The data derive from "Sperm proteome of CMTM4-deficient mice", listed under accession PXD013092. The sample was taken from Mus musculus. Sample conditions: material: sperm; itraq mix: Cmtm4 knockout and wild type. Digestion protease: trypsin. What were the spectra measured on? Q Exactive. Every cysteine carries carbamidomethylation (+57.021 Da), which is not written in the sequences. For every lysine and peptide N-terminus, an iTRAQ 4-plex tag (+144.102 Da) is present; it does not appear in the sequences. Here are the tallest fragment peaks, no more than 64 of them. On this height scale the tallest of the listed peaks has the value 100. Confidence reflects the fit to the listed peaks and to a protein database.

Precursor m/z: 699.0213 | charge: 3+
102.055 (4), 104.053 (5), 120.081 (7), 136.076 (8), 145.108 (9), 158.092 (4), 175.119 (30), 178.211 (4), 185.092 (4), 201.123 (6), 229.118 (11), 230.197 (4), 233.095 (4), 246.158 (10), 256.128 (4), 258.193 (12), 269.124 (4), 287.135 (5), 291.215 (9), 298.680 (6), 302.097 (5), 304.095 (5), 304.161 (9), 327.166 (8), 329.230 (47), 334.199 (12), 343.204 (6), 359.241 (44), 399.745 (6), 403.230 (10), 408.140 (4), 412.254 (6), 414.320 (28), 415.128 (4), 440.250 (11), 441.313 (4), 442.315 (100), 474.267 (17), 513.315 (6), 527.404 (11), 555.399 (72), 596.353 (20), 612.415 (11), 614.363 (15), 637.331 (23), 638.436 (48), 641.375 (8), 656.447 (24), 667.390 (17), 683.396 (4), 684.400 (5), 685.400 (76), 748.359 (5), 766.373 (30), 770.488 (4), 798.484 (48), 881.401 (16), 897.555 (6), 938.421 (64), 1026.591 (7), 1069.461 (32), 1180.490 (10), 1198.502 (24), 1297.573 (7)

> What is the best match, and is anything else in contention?
TIPGTALVEMGDEYAVER (99%)

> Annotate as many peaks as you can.
y1 +R = 175.119; y2 +E = 304.161; y3 +V = 403.230; y4 +A = 474.267; y5 +Y = 637.331; y6 +E = 766.373; y7 +D = 881.401; y8 +G = 938.421; y9 +M = 1069.461; y10 +E = 1198.502; y11 +V = 1297.573; b1 +T = 246.158; b2 +I = 359.241; b4 +PG = 513.315; b5 +T = 614.363; b6 +A = 685.400; b7 +L = 798.484; b8 +V = 897.555; b9 +E = 1026.591; y1-NH3 = 158.092; y2-NH3 = 287.135; y6-H2O = 748.359; y10-H2O = 1180.490; b5-H2O = 596.353; b6-H2O = 667.390; a7 = 770.488; VE-CO internal = 201.123; VE internal = 229.118; PGT internal = 256.128; GDE internal = 302.097; MGD internal = 304.095; PGTA internal = 327.166; DEY internal = 408.140; PGTAL internal = 440.250; Imm-E = 102.055; Imm-M = 104.053; Imm-Y = 136.076; whole tag = 145.108

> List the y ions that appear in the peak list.
y1, y2, y3, y4, y5, y6, y7, y8, y9, y10 and y11.